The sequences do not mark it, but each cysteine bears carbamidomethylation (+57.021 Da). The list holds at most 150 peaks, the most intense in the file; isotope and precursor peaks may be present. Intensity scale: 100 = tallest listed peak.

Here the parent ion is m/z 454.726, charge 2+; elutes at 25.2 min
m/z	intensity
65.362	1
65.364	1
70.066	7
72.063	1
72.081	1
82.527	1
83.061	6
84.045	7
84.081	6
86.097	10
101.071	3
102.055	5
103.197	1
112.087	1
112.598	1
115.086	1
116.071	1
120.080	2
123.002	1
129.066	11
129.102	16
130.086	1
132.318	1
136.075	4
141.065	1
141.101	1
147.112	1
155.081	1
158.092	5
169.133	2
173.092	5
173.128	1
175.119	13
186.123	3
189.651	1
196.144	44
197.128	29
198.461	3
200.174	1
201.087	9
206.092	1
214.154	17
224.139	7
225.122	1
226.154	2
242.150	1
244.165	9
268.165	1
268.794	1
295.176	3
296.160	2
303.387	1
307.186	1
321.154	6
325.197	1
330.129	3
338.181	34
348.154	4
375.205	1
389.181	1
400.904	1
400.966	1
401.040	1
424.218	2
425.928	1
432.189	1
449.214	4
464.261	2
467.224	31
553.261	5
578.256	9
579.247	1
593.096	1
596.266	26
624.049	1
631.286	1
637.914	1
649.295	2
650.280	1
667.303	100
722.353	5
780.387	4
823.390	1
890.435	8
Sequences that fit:
* QIAEEYR (99%)
Mods: none | Monoisotopic mass: 907.4399 Da | Intensity explained: 63% | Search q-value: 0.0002 | Residues whose order the peaks leave open: none
Peak labels: 175.119 = y1, 338.181 = y2, 467.224 = y3, 596.266 = y4, 667.303 = y5, 780.387 = y6, 242.150 = b2, 158.092 = y1-NH3, 321.154 = y2-NH3, 449.214 = y3-H2O, 578.256 = y4-H2O, 649.295 = y5-H2O, 650.280 = y5-NH3, 224.139 = b2-H2O, 225.122 = b2-NH3, 295.176 = b3-H2O, 296.160 = b3-NH3, 424.218 = b4-H2O, 553.261 = b5-H2O, 101.071 = a1, 214.154 = a2, 173.092 = int AE-CO, 201.087 = int AE, 330.129 = int AEE, 84.045 = E-H2O immonium, 86.097 = L/I immonium, 102.055 = E immonium, 112.087 = R-NH3 immonium, 136.075 = Y immonium

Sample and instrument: Sample: Schistosoma mansoni. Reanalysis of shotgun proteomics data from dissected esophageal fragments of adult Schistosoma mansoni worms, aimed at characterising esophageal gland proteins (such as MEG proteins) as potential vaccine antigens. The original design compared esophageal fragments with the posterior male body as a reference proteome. Recorded for this sample: material: esophageal fragment of adult worm; time: adult, 45 days after mouse infection. The digestion used trypsin. The instrument used was Q Exactive HF.